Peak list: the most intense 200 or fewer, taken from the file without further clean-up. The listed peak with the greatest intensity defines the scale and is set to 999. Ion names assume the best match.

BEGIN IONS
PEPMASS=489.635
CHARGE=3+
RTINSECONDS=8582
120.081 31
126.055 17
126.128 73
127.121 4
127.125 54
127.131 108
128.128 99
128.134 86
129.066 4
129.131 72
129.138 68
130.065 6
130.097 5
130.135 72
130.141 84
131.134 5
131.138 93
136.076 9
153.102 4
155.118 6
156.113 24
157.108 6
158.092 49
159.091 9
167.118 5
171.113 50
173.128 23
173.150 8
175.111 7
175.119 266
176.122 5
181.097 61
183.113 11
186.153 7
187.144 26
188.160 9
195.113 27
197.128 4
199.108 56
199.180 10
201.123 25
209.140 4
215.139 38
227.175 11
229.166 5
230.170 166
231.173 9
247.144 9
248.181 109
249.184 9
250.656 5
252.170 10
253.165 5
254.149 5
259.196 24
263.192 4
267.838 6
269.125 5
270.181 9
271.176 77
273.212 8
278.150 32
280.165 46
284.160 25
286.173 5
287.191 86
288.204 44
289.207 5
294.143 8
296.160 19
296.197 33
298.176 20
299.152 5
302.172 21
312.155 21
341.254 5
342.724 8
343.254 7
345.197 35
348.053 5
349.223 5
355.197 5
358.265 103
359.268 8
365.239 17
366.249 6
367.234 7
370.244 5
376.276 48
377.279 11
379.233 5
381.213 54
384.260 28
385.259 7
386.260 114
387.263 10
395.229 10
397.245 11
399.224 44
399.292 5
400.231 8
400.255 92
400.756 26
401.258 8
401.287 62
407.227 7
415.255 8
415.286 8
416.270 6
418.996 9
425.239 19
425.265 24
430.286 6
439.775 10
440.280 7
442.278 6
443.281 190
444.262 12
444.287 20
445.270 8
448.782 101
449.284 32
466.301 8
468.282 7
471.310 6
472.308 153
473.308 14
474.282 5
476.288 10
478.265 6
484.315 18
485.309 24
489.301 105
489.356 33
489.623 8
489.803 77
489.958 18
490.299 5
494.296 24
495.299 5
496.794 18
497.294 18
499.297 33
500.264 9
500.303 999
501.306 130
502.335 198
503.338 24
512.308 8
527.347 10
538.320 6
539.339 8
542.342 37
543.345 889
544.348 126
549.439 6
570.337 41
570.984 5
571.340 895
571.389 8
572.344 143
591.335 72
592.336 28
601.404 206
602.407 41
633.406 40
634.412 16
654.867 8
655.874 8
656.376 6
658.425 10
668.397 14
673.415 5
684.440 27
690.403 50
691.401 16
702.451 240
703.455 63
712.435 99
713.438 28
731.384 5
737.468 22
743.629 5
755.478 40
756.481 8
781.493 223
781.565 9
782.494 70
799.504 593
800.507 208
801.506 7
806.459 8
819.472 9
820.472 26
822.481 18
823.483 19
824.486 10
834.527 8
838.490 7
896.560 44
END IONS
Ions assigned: [(175.119, "y(1)"), (288.204, "y(2)"), (401.287, "y(3)"), (502.335, "y(4)"), (601.404, "y(5)"), (702.451, "y(6)"), (799.504, "y(7)"), (400.255, "y(7)++"), (896.560, "y(8)"), (448.782, "y(8)++"), (287.191, "b(1)"), (386.260, "b(2)"), (443.281, "b(3)"), (500.303, "b(4)"), (571.340, "b(5)"), (668.397, "b(6)"), (157.108, "y(1)-H2O"), (158.092, "y(1)-NH3"), (271.176, "y(2)-NH3"), (384.260, "y(3)-NH3"), (485.309, "y(4)-NH3"), (684.440, "y(6)-H2O"), (342.724, "y(6)-H2O++"), (781.493, "y(7)-H2O"), (439.775, "y(8)-H2O++"), (259.196, "a(1)"), (358.265, "a(2)"), (415.286, "a(3)"), (472.308, "a(4)"), (543.345, "a(5)"), (129.066, "int GA"), (167.118, "int PP-CO"), (171.113, "int PT-CO"), (173.128, "int TV-CO"), (181.097, "int PT-H2O"), (183.113, "int TV-H2O"), (187.144, "int TL-CO"), (195.113, "int PP"), (197.128, "int TL-H2O"), (199.108, "int PT"), (199.180, "int LL-CO"), (201.123, "int TV"), (215.139, "int TL"), (227.175, "int LL"), (278.150, "int PPT-H2O"), (280.165, "int PTV-H2O"), (284.160, "int TVT-H2O"), (296.160, "int PPT"), (298.176, "int PTV"), (302.172, "int TVT"), (395.229, "int PPTV"), (399.224, "int PTVT"), (415.255, "int TVTL"), (512.308, "int PTVTL"), (230.170, "intact tag"), (126.128, "tag reporter"), (127.121, "tag reporter"), (127.125, "tag reporter"), (127.131, "tag reporter"), (128.128, "tag reporter"), (128.134, "tag reporter"), (129.131, "tag reporter"), (129.138, "tag reporter"), (130.135, "tag reporter"), (130.141, "tag reporter"), (131.134, "tag reporter"), (131.138, "tag reporter"), (176.122, "y(1) 13C"), (231.173, "intact tag 13C"), (289.207, "y(2) 13C"), (359.268, "a(2) 13C"), (387.263, "b(2) 13C"), (400.231, "int PTVT 13C"), (400.756, "y(7)++ 13C"), (401.258, "y(7)++ 13C2"), (440.280, "y(8)-H2O++ 13C"), (444.287, "b(3) 13C"), (449.284, "y(8)++ 13C"), (473.308, "a(4) 13C"), (501.306, "b(4) 13C"), (503.338, "y(4) 13C"), (544.348, "a(5) 13C"), (572.344, "b(5) 13C"), (602.407, "y(5) 13C"), (703.455, "y(6) 13C"), (782.494, "y(7)-H2O 13C"), (800.507, "y(7) 13C"), (801.506, "y(7) 13C2")]
Possible sequences:
1. [+229.1629]-GVGGAPPTVTLLR	confident, 99%
Modified residues: a TMT 6/10/11-plex tag on the N-terminus; Molecular formula: C63[13C]4H116N17[15N]O18; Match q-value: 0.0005; Source protein: Prolow-density lipoprotein receptor-related protein 1 (LRP1, Q07954); Taxon: Homo sapiens

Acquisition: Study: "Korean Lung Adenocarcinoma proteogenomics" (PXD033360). Material from Homo sapiens was analysed. Experimental condition: material: lung tissue; clinical group: never-smoker lung adenocarcinoma without EGFR or ALK alteration; extract: tryptic peptides, high-pH reversed-phase fraction, global proteome; fraction: 7. The protease here was trypsin. Mass spectrometer: Q Exactive. Fragmentation method: HCD.